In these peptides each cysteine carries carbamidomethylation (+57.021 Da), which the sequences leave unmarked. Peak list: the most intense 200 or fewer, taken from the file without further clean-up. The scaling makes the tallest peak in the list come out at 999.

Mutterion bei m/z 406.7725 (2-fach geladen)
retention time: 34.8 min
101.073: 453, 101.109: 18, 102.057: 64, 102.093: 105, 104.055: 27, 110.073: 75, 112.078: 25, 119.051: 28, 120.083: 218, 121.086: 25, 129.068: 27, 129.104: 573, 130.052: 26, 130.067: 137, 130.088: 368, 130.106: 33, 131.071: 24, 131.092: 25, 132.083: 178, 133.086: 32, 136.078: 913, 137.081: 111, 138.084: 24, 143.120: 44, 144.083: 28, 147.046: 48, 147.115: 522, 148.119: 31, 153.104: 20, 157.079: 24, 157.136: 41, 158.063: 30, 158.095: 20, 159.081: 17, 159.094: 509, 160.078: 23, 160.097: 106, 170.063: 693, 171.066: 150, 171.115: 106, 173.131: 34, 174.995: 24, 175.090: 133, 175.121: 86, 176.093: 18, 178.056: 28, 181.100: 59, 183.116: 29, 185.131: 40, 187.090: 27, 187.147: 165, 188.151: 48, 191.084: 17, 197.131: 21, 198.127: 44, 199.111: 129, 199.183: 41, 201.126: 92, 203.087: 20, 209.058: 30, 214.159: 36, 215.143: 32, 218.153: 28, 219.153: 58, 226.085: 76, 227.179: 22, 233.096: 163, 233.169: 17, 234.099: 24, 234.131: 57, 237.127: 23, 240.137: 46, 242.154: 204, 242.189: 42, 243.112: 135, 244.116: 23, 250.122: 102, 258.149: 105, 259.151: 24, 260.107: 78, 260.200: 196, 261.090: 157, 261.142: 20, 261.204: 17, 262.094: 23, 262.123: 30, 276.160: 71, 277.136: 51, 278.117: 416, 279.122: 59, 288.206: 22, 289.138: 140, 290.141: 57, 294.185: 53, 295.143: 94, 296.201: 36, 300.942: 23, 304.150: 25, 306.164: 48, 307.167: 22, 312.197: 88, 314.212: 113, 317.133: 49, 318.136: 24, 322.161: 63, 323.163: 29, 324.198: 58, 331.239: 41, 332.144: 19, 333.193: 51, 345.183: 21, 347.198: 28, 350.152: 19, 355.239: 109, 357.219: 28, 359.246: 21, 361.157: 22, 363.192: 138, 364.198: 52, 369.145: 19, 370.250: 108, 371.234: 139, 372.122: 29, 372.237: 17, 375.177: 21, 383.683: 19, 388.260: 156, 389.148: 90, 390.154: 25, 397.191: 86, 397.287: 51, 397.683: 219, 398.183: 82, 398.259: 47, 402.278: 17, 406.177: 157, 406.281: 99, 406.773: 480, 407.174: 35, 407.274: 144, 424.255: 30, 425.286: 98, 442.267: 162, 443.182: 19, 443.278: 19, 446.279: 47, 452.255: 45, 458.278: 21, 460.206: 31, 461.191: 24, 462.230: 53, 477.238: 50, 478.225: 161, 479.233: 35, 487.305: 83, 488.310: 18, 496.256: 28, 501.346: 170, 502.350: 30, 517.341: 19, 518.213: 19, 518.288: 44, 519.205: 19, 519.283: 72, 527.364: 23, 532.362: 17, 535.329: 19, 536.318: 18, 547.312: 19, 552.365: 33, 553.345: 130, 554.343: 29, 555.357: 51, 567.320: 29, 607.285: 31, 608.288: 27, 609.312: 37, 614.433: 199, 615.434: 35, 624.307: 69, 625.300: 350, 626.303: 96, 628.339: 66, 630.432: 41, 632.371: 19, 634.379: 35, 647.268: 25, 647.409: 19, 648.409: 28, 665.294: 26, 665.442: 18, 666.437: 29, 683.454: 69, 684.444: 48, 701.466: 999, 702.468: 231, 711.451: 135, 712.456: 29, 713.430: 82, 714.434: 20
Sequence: KLDPVIK
Probability correct: 35%
Competing matches: anything else, 65%
Labelled peaks: a1 = 101.109, y1-NH3 = 130.088, y1-NH3 isotope = 131.092, y1 = 147.115, y1 isotope = 148.119, b2 = 242.189, y2 = 260.200, y2 isotope = 261.204, b3 = 357.219, parent-NH3 2+ = 398.259, b5-H2O = 535.329, b5-NH3 = 536.318, b5 = 553.345, b5 isotope = 554.343, b6-H2O = 648.409

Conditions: Sample conditions: material: bacterial cells; medium: meat simulation medium; time: exponential growth phase. Protease used: trypsin. Instrument: Q Exactive HF-X, HCD.